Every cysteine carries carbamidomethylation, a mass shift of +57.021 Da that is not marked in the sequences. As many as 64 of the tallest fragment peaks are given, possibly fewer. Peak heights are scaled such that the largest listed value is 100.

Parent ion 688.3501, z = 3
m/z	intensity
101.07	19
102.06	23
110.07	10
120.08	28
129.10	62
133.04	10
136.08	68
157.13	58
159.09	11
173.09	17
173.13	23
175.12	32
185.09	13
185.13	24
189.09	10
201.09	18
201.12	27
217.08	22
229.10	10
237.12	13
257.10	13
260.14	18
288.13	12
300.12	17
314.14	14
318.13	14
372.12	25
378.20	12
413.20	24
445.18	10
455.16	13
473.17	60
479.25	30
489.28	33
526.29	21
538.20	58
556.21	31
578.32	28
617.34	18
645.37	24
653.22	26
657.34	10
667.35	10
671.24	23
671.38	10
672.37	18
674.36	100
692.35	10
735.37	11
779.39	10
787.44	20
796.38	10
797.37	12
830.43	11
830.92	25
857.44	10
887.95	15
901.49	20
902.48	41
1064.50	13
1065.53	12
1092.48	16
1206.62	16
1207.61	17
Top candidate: AIPSEVLSNSYN[+0.9840]LGQSQVR
ID confidence: 85%
Modifications: deamidation on N12; Molecular formula: C88H143N25O32; Calculated mass: 2062.0331 Da; Error: -2.2 ppm; Backbone bonds with an ion: 8 of 18; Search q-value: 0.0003; Neutral mass: 2062.028 Da
Interpreted peaks: 101.07 [immonium Q], 102.06 [immonium E], 136.08 [immonium Y], 157.13 [a2], 175.12 [y1], 185.13 [b2], 314.14 [int. PSE], 413.20 [int. PSEV], 489.28 [y4], 526.29 [int. PSEVL], 617.34 [y5], 657.34 [y6-NH3], 674.36 [y6], 787.44 [y7], 902.48 [y8], 1065.53 [y9]

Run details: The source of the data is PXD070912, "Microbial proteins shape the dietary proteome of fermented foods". Recorded for this sample: material: tempeh; extract: SDS lysate, S-Trap tryptic peptides. Digest: trypsin. Instrument and fragmentation method: Orbitrap Exploris 480, HCD.